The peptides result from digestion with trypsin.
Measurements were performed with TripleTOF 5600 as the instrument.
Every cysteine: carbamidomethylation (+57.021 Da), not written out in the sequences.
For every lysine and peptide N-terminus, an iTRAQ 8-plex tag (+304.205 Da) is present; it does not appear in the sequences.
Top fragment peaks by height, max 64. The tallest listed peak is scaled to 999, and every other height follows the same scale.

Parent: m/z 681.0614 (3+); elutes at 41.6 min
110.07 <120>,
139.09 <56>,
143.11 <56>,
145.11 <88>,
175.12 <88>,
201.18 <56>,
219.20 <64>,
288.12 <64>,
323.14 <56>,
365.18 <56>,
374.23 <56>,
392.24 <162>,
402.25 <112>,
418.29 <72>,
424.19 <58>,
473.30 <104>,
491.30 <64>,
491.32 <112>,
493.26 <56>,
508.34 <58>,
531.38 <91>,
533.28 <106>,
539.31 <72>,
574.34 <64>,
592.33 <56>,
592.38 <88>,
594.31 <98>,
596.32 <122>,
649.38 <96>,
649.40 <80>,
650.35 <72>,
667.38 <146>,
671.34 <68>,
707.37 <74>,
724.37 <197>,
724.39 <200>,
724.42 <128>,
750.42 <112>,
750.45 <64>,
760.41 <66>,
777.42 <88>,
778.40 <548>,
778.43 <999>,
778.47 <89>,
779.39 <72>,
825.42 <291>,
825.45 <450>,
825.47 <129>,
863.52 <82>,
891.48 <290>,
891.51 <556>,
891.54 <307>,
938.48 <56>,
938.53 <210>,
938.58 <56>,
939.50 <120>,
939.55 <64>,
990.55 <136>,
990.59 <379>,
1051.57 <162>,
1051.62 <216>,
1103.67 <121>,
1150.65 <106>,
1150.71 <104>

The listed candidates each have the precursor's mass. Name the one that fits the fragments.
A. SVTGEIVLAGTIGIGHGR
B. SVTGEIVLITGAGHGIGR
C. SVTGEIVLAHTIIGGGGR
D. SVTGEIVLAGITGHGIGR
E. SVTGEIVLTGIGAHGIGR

Option B, SVTGEIVLITGAGHGIGR.

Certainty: near certain
Labelled peaks: imm H (110.07) | y1 (175.12) | int. TGE (288.12) | b1 (392.24) | y4 (402.25) | b2-18 (473.30) | b2 (491.32) | y5 (539.31) | b3-18 (574.34) | y6 (596.32) | b4 (649.38) | y7-17 (650.35) | y7 (667.38) | y8-17 (707.37) | y8 (724.39) | b5-18 (760.41) | b5 (778.43) | y9 (825.42) | y17^2+ (825.47) | a6 (863.52) | b6 (891.51) | y10 (938.53) | b7 (990.59) | y11 (1051.62) | b8 (1103.67)